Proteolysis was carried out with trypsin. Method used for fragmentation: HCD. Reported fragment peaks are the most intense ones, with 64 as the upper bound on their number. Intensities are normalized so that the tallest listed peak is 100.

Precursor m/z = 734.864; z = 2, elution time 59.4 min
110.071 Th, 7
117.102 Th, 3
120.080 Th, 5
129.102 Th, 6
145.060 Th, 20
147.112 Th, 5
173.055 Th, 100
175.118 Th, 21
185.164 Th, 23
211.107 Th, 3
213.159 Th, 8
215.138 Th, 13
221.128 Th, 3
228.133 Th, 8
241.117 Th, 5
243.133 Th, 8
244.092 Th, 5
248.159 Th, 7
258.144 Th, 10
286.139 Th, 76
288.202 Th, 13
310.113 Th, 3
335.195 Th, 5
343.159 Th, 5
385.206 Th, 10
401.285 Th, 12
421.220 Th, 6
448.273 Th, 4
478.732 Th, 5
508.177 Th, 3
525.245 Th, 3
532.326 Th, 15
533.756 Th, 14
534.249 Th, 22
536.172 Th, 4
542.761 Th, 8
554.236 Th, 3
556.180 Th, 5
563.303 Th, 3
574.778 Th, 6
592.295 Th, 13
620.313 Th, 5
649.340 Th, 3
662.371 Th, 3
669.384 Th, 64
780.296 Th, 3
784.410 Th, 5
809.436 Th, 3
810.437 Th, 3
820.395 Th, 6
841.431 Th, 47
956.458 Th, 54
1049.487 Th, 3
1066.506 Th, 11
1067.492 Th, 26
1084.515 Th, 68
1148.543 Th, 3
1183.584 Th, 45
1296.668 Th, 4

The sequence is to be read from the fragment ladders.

The precursor ion at m/z 734.864 carries charge 2+, so its neutral mass is 1467.713 Da.

y series, C-terminal end first, starting from the mass of water plus a proton (19.018):
y1 175.118: +156.100 = R
y2 288.202: +113.084 = L/I
y3 401.285: +113.083 = L/I
y4 532.326: +131.041 = M
y5 669.384: +137.058 = H
y6 784.410: +115.026 = D
y7 841.431: +57.021 = G
y8 956.458: +115.027 = D
y9 1084.515: +128.057 = Q
y10 1183.584: +99.069 = V
y11 1296.668: +113.084 = L/I
The whole peptide (MH+) lies 172.05 above the last y ion, matching tentatively D + G, order unknown

The b-ion series, read from the N-terminus, with a start of 1.007 (one proton):
b(n) 173.055: +172.048 = tentatively D + G, order unknown
b(n) 286.139: +113.084 = L/I
b(n) 385.206: +99.067 = V

Putting the steps together: {172.048}LVQDGDHMLLR. This is not a full sequence. Leu and Ile weigh the same, so both are written L.

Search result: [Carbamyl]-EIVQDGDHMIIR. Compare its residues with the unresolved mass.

[Carbamyl]-E accounts for the 172.048 gap (calc. 172.048).
Its calculated mass is 1467.714 Da, and the precursor gives 1467.713.

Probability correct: 99%
Fragment matches:
110.071 → immonium H
145.060 → a1
173.055 → b1
175.118 → y1
185.164 → internal IV-CO
213.159 → internal IV
228.133 → internal VQ
244.092 → internal QD
258.144 → a2
286.139 → b2
288.202 → y2
310.113 → internal GDH
343.159 → internal VQD
385.206 → b3
401.285 → y3
421.220 → y7(2+)
478.732 → y8(2+)
532.326 → y4
533.756 → y9-H2O(2+)
534.249 → y9-NH3(2+)
542.761 → y9(2+)
592.295 → y10(2+)
669.384 → y5
784.410 → y6
841.431 → y7
956.458 → y8
1066.506 → y9-H2O
1067.492 → y9-NH3
1084.515 → y9
1183.584 → y10
1296.668 → y11